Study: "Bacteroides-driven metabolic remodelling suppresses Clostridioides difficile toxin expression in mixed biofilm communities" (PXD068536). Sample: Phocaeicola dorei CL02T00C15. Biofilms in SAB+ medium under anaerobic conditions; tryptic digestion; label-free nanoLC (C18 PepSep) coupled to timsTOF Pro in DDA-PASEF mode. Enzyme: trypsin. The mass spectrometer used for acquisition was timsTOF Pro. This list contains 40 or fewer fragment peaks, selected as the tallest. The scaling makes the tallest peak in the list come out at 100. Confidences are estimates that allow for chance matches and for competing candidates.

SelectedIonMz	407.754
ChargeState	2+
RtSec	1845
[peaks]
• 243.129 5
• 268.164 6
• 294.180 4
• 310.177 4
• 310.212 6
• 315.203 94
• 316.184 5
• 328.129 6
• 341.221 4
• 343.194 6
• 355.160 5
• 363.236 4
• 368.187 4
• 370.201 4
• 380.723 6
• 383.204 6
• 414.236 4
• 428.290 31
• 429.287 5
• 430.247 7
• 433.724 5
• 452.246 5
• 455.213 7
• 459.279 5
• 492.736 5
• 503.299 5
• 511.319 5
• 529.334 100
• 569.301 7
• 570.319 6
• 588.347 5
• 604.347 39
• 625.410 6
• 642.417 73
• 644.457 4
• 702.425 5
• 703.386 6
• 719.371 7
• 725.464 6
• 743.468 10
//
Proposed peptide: ATITIPAK (confidence 0.99)
Modified residues: none
Chemical formula: C37H67N9O11
Calculated monoisotopic mass: 813.4960 Da
Intensity explained: 63%
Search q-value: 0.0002
Neutral mass: 813.493 Da
Ions assigned: 315.203 (y3 +PAK), 428.290 (y4 +I), 529.334 (y5 +T), 642.417 (y6 +I), 743.468 (y7 +T), 511.319 (y5-H2O), 725.464 (y7-H2O), 363.236 (y7-H2O^2+), 268.164 (b3-H2O), 316.184 (TIT internal)